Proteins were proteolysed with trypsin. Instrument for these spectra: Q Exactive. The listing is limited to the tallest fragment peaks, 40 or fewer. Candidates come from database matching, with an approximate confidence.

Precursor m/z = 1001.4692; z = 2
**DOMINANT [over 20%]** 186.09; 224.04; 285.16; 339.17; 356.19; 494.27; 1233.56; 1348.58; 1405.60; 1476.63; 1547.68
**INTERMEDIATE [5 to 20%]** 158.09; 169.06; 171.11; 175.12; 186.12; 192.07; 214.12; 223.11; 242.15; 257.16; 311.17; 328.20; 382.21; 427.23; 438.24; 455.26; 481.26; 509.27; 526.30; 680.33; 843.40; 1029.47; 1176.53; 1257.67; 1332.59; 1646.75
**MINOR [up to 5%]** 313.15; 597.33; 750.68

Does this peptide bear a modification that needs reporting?
Yes, it is modified: deamidation on N9.

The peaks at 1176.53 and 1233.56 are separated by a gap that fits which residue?
Taking the difference yields 57.03, in agreement with glycine (G), residue mass 57.02.

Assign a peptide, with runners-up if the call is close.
{"ANVAVAAGN[+0.9840]GFGEYGEGYVR": "near certain, 98%"}

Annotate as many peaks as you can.
* 285.16 = b3
* 1405.60 = y13
* 1547.68 = y15
* 1233.56 = y11
* 356.19 = b4
* 186.09 = b2
* 1476.63 = y14
* 1348.58 = y12
* 494.27 = y4
* 339.17 = b4-NH3
* 1029.47 = y9
* 843.40 = y7
* 455.26 = b5
* 1646.75 = y16
* 509.27 = b6-NH3
* 175.12 = y1
* 526.30 = b6
* 242.15 = int(AVA)
* 1176.53 = y10
* 171.11 = int(VA)
* 438.24 = b5-NH3
* 328.20 = a4
* 214.12 = int(NV)
* 257.16 = a3
* 169.06 = b2-NH3
* 186.12 = int(NV-CO)
* 680.33 = y6
* 158.09 = a2
* 597.33 = b7